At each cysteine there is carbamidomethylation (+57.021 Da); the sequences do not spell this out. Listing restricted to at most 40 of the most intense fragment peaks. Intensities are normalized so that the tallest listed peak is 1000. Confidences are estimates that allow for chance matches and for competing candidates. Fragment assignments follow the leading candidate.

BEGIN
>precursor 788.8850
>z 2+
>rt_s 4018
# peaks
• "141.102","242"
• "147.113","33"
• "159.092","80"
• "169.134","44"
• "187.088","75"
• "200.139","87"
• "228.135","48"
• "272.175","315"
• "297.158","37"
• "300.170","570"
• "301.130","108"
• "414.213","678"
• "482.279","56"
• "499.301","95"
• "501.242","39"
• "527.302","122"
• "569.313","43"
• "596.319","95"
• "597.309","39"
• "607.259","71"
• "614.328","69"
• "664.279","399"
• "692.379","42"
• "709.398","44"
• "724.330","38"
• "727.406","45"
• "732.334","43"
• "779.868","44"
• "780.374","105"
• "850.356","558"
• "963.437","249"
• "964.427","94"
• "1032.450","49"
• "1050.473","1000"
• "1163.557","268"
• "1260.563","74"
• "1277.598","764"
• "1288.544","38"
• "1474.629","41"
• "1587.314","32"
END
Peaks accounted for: y1 (147.113) | y5 (607.259) | y6 (664.279) | y7 (850.356) | y8 (963.437) | y9 (1050.473) | y10 (1163.557) | y11 (1277.598) | b2 (300.170) | b3 (414.213) | b4 (527.302) | b5 (614.328) | b6 (727.406) | y11-NH3 (1260.563) | b5-H2O (596.319) | b6-H2O (709.398) | a2 (272.175) | a4 (499.301) | precursor-NH3 2+ (780.374) | int. NI-CO (200.139) | int. NI (228.135) | int. WN (301.130) | int. WNIS (501.242) | imm W (159.092)
Interpretation: LWNISLWGSEDEK
How sure: secure, 99%
Mods: none
Chemical formula: C72H105N17O23
Protein match: Elongator complex protein 2 (elp2, O94533)
Taxon: Schizosaccharomyces pombe
Measured neutral mass: 1575.755 Da
Order taken from the database: L1-W2, S9-E12

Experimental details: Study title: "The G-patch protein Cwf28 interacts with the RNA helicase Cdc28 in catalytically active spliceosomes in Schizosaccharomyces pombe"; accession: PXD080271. The sample under study is from Schizosaccharomyces pombe. Sample conditions: strain: h- cwf28-TAP::KanMX4; genotype: Cwf28 C-terminally TAP-tagged; material: tandem affinity purification eluate from cells; treatment: bait: Cwf28-TAP; medium: YE + 5S, 32 °C; extract: tandem affinity purification, tryptic digest. The peptides come from proteins digested with trypsin. Acquired on LTQ Orbitrap Elite with HCD.